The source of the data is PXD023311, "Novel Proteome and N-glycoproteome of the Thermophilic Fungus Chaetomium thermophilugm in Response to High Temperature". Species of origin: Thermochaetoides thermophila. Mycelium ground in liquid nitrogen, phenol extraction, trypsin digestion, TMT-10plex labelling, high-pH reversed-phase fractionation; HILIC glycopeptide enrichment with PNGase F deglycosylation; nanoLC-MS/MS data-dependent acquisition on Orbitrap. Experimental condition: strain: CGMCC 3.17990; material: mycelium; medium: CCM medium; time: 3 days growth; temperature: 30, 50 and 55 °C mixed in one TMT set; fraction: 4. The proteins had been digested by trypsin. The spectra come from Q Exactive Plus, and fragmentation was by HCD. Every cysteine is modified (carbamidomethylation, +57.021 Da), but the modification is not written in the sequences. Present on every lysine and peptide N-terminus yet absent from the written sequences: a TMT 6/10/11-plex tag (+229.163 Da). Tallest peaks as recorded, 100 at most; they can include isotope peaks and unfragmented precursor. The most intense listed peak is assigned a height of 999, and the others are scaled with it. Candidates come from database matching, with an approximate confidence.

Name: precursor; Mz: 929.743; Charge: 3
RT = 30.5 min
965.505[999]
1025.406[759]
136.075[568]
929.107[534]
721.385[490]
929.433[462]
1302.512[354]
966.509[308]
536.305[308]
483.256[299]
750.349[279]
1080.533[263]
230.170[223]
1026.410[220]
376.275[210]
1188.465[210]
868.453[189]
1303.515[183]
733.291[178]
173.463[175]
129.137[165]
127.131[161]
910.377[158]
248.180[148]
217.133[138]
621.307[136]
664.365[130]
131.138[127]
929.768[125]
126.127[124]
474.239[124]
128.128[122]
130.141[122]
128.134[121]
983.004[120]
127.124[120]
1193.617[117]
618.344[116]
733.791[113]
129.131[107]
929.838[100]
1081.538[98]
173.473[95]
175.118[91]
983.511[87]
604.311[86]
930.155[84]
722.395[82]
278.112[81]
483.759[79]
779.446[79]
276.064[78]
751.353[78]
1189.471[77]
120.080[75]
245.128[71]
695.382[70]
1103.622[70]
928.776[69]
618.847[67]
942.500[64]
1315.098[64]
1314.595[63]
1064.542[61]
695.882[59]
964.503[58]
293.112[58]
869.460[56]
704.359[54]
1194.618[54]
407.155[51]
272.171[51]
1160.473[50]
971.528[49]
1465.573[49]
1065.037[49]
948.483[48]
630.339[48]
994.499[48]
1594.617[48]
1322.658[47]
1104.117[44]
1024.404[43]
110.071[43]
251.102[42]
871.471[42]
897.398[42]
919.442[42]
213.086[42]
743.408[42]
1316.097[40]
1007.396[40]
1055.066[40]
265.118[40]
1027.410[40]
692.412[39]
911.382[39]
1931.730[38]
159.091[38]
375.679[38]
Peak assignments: 376.275 (y(1) +K) | 536.305 (y(2) +C) | 664.365 (y(3) +Q) | 721.385 (y(4) +G) | 868.453 (y(5) +F) | 965.505 (y(6) +P) | 483.256 (y(6)²⁺) | 1080.533 (y(7) +D) | 1193.617 (y(8) +L) | 1322.658 (y(9) +E) | 474.239 (b(2) +ED) | 621.307 (b(3) +F) | 750.349 (b(4) +E) | 910.377 (b(5) +C) | 1025.406 (b(6) +D) | 1188.465 (b(7) +Y) | 1302.512 (b(8) +N) | 1465.573 (b(9) +Y) | 1594.617 (b(10) +E) | 704.359 (y(4)-NH3) | 948.483 (y(6)-NH3) | 1007.396 (b(6)-H2O) | 1160.473 (a(7)) | 213.086 (internal DP) | 217.133 (internal PF-CO) | 245.128 (internal PF) | 265.118 (internal YE-CO) | 276.064 (internal CD) | 278.112 (internal YN) | 293.112 (internal YE) | 407.155 (internal NYE) | 120.080 (F immonium) | 136.075 (Y immonium) | 230.170 (whole tag) | 126.127 (reporter ion) | 127.124 (reporter ion) | 127.131 (reporter ion) | 128.128 (reporter ion) | 128.134 (reporter ion) | 129.131 (reporter ion) | 129.137 (reporter ion) | 130.141 (reporter ion) | 131.138 (reporter ion) | 483.759 (y(6)²⁺ M+1) | 722.395 (y(4) M+1) | 751.353 (b(4) M+1) | 869.460 (y(5) M+1) | 911.382 (b(5) M+1) | 966.509 (y(6) M+1) | 1026.410 (b(6) M+1) | 1027.410 (b(6) M+2) | 1081.538 (y(7) M+1) | 1189.471 (b(7) M+1) | 1194.618 (y(8) M+1) | 1303.515 (b(8) M+1)
Best match: EDFECDYNYELDPFGQCK
ID confidence: confident, 99%
Other possibilities: none close
Modifications: only the fixed ones; Elemental formula: C117[13C]8H177N25[15N]2O41S2; Explained intensity: 70%; Species: Chaetomium thermophilum; Neutral mass: 2786.207 Da